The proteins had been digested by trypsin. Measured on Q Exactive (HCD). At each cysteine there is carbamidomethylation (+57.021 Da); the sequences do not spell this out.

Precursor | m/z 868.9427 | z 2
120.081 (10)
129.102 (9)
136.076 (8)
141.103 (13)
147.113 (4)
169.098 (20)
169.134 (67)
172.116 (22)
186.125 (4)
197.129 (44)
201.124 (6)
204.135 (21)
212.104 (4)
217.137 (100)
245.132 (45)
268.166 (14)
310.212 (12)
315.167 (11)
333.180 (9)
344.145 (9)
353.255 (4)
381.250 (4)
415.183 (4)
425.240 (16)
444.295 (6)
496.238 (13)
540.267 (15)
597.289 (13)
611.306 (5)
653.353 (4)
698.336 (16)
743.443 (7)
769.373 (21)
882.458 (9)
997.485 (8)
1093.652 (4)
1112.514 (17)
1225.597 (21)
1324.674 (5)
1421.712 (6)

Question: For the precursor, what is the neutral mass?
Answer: By the relation M = (m/z − 1.00728) × 2, M is 1735.871 Da.

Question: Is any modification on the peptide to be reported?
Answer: Modifications to report: none.

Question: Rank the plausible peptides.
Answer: {"MIAPVLDDIATTYEGK": "very high, 99%"}

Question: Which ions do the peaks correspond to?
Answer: {"147.113": "y1", "204.135": "y2", "333.180": "y3", "496.238": "y4", "597.289": "y5", "698.336": "y6", "769.373": "y7", "882.458": "y8", "997.485": "y9", "1112.514": "y10", "1225.597": "y11", "1324.674": "y12", "1421.712": "y13", "245.132": "b2", "129.102": "y1-H2O", "186.125": "y2-H2O", "315.167": "y3-H2O", "217.137": "a2", "141.103": "internal AP-CO", "169.098": "internal AP", "169.134": "internal PV-CO", "197.129": "internal PV", "268.166": "internal APV", "310.212": "internal PVL", "344.145": "internal LDD", "381.250": "internal IAPV", "415.183": "internal DDIA", "425.240": "internal PVLD", "540.267": "internal PVLDD", "653.353": "internal PVLDDI", "136.076": "immonium Y"}

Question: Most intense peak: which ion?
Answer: You are looking at a2 at m/z 217.137, which corresponds to the first 2 residues (MI), charge 1+, minus CO.

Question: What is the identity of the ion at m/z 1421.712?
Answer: For m/z 1421.712, the assignment is y13: the last 13 residues (PVLDDIATTYEGK), charge 1+.